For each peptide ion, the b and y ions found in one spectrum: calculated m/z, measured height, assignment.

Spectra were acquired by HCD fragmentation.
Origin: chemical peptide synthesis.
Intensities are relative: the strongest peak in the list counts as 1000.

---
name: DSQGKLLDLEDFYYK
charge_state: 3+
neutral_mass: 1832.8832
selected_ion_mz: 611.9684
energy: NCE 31
masses: [147.113,203.066,310.176,310.658,315.166,331.125,371.708,388.146,429.222,473.239,485.764,489.234,516.241,620.308,629.325,723.879,735.335,742.409,752.390,816.419,857.436,859.935,864.377,970.520,977.461,1092.488,1205.573,1214.590,1318.656]
heights: [245,328,620,27,17,55,16,85,62,329,17,73,111,474,478,46,935,227,418,97,791,22,1000,80,389,496,194,57,146]
assignment: ["y1","b2","y2","y4^2","b6^2","b3","b7^2","b4","b8^2","y3","b9^2","y7^2","b5","y4","b6","y11^2","y5","b7","y12^2","y13^2","b8","y14^2","y6","b9","y7","y8","y9","b11","y10"]

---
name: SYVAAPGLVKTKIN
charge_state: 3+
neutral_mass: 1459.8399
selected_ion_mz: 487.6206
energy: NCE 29
masses: [133.061,246.145,251.103,350.171,436.782,485.308,520.827,556.345,603.382,605.880,702.451,872.556,969.609]
heights: [56,42,374,46,37,1000,292,326,85,178,87,77,169]
assignment: ["y1","y2","b2","b3","y8^2","y9^2","y10^2","y11^2","y5","y12^2","y6","y8","y9"]

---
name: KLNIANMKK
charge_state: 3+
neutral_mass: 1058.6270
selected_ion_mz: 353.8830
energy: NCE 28
masses: [147.113,242.186,275.208,356.229,406.248,469.313,520.291,591.328,818.455]
heights: [1000,278,386,364,139,180,307,436,228]
assignment: ["y1","b2","y2","b3","y3","b4","y4","y5","y7"]

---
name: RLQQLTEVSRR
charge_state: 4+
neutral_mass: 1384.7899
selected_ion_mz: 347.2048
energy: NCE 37
masses: [175.119,199.629,209.630,259.164,270.192,323.685,331.220,374.209,398.251,418.252,430.751,494.780,517.320,526.310,646.363,747.411]
heights: [948,43,54,393,1000,263,28,887,733,123,171,26,95,321,37,44]
assignment: ["y1","b3^2","y3^2","y4^2","b2","y5^2","y2","y6^2","b3","y3","y7^2","y8^2","y4","b4","y5","y6"]

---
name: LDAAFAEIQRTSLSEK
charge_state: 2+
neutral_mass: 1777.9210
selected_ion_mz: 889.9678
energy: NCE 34
masses: [147.113,229.118,276.155,300.155,363.187,371.193,476.271,518.261,563.304,589.298,631.341,664.351,704.875,718.341,740.394,775.912,820.452,831.425,833.426,948.511,959.483,1061.595,1115.584,1190.638,1216.632,1261.675,1303.664,1408.743,1416.748,1479.780,1503.780,1550.817,1632.823,1665.844]
heights: [291,687,140,1000,361,289,79,73,88,36,97,88,168,68,132,250,174,22,131,288,22,344,115,521,22,725,69,435,102,114,49,75,64,19]
assignment: ["y1","b2","y2","b3","y3","b4","y4","b5","y5","b6","y11^2","y6","y12^2","b7","y13^2","y14^2","y7","b8","y15^2","y8","b9","y9","b10","y10","b11","y11","b12","y12","b13","y13","b14","y14","b15","y15"]